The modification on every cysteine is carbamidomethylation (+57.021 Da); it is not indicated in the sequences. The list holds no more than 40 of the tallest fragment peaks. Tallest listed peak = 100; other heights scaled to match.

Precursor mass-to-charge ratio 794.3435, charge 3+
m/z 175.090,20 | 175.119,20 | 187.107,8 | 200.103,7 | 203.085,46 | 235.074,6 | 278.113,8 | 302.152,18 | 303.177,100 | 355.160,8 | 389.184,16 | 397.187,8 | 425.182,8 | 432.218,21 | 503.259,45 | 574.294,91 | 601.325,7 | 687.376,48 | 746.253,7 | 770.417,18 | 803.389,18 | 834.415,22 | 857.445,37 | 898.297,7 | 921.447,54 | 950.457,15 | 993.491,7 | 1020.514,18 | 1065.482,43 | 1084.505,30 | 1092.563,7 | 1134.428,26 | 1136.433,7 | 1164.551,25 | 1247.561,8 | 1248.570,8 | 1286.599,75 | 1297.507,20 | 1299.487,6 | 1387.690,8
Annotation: a2 = 175.090; y1 = 175.119; internal-VS = 187.107; b2 = 203.085; internal-SM(ox) = 235.074; b3 = 302.152; y2 = 303.177; internal-PEQ = 355.160; b4 = 389.184; y3 = 432.218; y4 = 503.259; y5 = 574.294; y6 = 687.376; internal-PEQCCA = 746.253; y7-CH4SO = 770.417; y7 = 834.415; y8-CH4SO = 857.445; y8 = 921.447; y9-CH4SO = 1020.514; y9 = 1084.505; b10 = 1134.428; y10 = 1247.561; y10 isotope = 1248.570; b11 = 1297.507
Possible peptides: {"AMVSPEQCCAYYSM(ox)IAAEQR": "very high"}
Mods: oxidation on M14 | Intensity explained: 73% | Cleavages seen: 13 of 19 | Taxon: Homo sapiens | Neutral mass: 2380.009 Da | Residues the ladder does not order: A1-M2, P5-A10

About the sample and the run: This one is from Homo sapiens. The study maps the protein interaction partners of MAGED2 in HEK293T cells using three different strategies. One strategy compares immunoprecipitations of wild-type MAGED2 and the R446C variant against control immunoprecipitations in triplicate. The sample: strain: HEK293T; material: cells. Digestion protease: trypsin. Frag. method: HCD.